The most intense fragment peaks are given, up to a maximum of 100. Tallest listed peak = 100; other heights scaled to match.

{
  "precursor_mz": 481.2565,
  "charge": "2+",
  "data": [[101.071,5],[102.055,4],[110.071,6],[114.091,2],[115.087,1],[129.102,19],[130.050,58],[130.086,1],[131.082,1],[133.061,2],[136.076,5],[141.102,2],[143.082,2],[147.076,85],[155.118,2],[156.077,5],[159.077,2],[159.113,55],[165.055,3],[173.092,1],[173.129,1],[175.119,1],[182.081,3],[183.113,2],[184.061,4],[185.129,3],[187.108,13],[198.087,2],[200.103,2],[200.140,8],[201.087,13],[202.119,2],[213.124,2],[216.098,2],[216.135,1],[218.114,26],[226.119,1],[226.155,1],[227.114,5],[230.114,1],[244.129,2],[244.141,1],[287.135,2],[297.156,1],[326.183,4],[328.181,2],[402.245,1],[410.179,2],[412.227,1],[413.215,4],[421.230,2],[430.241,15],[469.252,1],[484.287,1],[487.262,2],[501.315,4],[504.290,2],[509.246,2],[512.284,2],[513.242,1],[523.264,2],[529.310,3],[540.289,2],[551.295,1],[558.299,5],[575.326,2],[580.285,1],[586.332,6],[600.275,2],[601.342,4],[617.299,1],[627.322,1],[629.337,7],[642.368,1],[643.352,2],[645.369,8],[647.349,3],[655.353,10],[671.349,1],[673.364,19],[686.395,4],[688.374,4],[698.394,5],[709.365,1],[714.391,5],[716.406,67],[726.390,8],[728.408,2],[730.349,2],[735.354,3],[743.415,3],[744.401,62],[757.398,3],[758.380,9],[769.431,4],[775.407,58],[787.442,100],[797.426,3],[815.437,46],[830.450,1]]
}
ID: SVSRVGSAAQ (99%)
Modified residues: none; Formula: C38H68N14O15; Theoretical neutral mass: 960.4989 Da; Intensity explained: 81%; Bond coverage: 8 of 9; Organism: Caenorhabditis elegans; Termini: one end was not made by the enzyme; Stretches of unproven order: S1-V2
Fragment annotation: Q immonium (101.071); internal-AA-CO (115.087); y1-NH3 (130.050); internal-SA-CO (131.082); internal-AA (143.082); y1 (147.076); internal-SA (159.077); a2 (159.113); b2 (187.108); internal-GSA-H2O (198.087); y2-H2O (200.103); y2-NH3 (201.087); internal-GSA (216.098); y2 (218.114); internal-VGS-H2O (226.119); internal-SAA (230.114); internal-VGS (244.129); internal-SR (244.141); internal-GSAA (287.135); b7-H2O++ (328.181); a4 (402.245); b4-H2O (412.227); b4-NH3 (413.215); b4 (430.241); a5 (501.315); b5-NH3 (512.284); b5 (529.310); b6 (586.332); a7 (645.369); b7-H2O (655.353); y7-NH3 (671.349); b7 (673.364); y7 (688.374); a8 (716.406); b8-H2O (726.390); b8 (744.401); y8-H2O (757.398); y8-NH3 (758.380); y8 (775.407); a9 (787.442); b9-H2O (797.426); b9 (815.437)

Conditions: Origin (species): Caenorhabditis elegans. Recorded for this sample: strain: syp-4::ha(ie29); gfp::cosa-1(meIs8); genotype: HA-tagged SYP-4, GFP-tagged COSA-1; material: meiotic nuclei from germline; time: young adult (48 hours after L1); medium: peptone-enriched nematode growth medium with E. coli OP50; treatment: bait: anti-HA antibody (SYP-4::HA); extract: anti-HA immunoprecipitation, in-gel digestion. Proteolysis: chymotrypsin.